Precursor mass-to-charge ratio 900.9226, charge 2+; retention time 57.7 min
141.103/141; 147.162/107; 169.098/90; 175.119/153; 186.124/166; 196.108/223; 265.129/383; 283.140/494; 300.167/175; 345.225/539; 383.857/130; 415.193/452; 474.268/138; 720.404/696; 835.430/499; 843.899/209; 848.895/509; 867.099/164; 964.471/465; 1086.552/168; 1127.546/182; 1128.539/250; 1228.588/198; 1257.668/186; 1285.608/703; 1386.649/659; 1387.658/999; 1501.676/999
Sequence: [Carbamidomethyl]-NKDTGTYEDFVEGLR [75%] / NK[Carbamidomethyl]DTGTYEDFVEGLR [15%]
These differ only in where the modification sits.
Protein's organism: Mus musculus; Precursor neutral mass: 1799.831 Da
Peak assignments (best match):
* 1501.676 = y13
* 1387.658 = y12 iso1
* 1285.608 = y11
* 720.404 = y6
* 1386.649 = y12
* 345.225 = y3
* 835.430 = y7
* 283.140 = b2-NH3
* 964.471 = y8
* 415.193 = b3
* 1228.588 = y10
* 1127.546 = y9
* 300.167 = b2
* 175.119 = y1
* 474.268 = y4

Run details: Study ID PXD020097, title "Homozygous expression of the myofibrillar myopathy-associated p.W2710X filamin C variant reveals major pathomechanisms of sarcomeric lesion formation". The biological material was derived from Mus musculus. Experimental condition: material: soleus muscle fiber sarcoplasm, laser-microdissected; extract: tryptic digest. Digest: trypsin. Data were collected on Q Exactive.